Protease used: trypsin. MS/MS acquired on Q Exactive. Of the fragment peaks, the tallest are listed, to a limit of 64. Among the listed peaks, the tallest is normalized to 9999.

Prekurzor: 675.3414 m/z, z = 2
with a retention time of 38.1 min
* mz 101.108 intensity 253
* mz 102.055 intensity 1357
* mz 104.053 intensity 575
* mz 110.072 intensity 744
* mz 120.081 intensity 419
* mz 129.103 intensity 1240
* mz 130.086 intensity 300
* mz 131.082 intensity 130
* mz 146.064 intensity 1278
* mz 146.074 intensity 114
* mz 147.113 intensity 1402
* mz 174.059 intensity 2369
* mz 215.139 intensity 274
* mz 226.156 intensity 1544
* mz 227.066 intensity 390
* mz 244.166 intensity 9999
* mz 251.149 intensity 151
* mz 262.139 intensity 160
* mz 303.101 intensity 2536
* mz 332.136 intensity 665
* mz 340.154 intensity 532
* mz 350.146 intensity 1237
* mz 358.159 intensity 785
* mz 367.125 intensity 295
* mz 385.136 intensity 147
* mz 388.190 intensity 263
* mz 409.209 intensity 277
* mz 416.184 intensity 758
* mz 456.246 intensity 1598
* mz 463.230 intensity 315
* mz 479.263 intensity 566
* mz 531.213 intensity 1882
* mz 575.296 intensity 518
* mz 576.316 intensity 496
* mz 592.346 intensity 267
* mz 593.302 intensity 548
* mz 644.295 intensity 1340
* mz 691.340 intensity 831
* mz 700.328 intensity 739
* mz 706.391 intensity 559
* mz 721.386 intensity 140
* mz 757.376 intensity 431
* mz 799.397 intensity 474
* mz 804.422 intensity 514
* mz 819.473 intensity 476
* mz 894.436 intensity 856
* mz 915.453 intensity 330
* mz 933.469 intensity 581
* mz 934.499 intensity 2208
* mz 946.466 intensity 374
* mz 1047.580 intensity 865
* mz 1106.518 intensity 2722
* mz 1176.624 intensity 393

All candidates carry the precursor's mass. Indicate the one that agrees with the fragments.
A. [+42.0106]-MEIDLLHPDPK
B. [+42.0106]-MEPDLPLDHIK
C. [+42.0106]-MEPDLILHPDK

Select A ([+42.0106]-MEIDLLHPDPK). Matched b and y ions: 17 for A, 5 for B and 6 for C.

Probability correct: 0.99
Fragment annotation: Imm-K = 101.108, Imm-E = 102.055, Imm-M = 104.053, Imm-H = 110.072, y1-H2O = 129.103, y1-NH3 = 130.086, a1 = 146.064, y1 = 147.113, b1 = 174.059, y2-H2O = 226.156, y2 = 244.166, internal LH = 251.149, b2 = 303.101, internal HPD = 350.146, internal EID = 358.159, a3 = 388.190, b3 = 416.184, y4 = 456.246, internal LHPD = 463.230, internal DLLH = 479.263, b4 = 531.213, y5-H2O = 575.296, y5 = 593.302, b5 = 644.295, y6 = 706.391, b6 = 757.376, y7 = 819.473, b7 = 894.436, y8 = 934.499, y9 = 1047.580, b9 = 1106.518, y10 = 1176.624
Probably mixed in: EDGTFVSGFFDK (2+), giving y2 = 262.139, y3 = 409.209, y6 = 700.328, y7 = 799.397, y8 = 946.466